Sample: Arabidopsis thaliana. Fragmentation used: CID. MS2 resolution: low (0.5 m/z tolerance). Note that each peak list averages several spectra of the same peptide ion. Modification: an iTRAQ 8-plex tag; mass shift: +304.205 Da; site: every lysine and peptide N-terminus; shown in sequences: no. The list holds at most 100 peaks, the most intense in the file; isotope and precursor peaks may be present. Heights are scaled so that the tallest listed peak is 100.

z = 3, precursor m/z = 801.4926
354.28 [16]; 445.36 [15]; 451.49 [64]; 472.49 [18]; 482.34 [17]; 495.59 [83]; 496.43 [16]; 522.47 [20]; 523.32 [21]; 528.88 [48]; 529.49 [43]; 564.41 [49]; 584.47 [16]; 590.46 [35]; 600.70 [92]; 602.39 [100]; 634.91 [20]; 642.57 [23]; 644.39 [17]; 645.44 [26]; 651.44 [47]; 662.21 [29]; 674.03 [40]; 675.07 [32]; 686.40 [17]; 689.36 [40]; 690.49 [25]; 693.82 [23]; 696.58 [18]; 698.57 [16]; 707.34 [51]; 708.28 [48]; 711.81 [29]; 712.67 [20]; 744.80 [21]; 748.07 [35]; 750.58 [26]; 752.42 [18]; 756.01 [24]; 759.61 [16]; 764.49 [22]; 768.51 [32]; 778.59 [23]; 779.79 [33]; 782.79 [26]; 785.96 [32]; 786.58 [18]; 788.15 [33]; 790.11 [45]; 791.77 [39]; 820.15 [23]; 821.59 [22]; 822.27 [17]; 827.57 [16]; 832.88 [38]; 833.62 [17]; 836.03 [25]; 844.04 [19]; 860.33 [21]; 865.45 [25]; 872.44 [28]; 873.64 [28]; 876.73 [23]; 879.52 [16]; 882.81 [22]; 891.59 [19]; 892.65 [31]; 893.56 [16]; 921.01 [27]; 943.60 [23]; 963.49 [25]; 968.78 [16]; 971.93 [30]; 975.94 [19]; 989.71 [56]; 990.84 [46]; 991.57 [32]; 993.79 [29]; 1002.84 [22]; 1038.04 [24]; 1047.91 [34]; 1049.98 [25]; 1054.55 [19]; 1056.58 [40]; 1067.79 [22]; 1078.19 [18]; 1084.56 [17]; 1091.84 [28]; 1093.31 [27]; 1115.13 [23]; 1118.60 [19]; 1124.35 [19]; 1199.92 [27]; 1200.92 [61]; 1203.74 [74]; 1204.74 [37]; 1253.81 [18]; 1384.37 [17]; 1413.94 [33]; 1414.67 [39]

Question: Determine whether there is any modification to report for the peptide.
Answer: No, there is none to report.

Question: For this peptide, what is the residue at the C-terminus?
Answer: K, lysine.

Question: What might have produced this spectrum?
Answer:
1. VSVPAGQIFPIPAGISLK	0.99

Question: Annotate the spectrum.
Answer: 451.49: y1, 495.59: y7++, 564.41: y2, 590.46: b3, 600.70: y9++, 602.39: b9++, 651.44: y3, 674.03: y10++, 698.57: b11-H2O++, 707.34: b11++, 756.01: b12++, 764.49: y4, 791.77: b13++, 820.15: b14++, 821.59: y5, 876.73: b15++, 892.65: y6, 893.56: y6 iso1, 943.60: b7, 989.71: y7, 1056.58: b8, 1199.92: y9, 1203.74: b9, 1204.74: b9 iso1, 1413.94: b11

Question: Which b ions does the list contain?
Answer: b3, b7, b8, b9, b11, b12, b13, b14 and b15.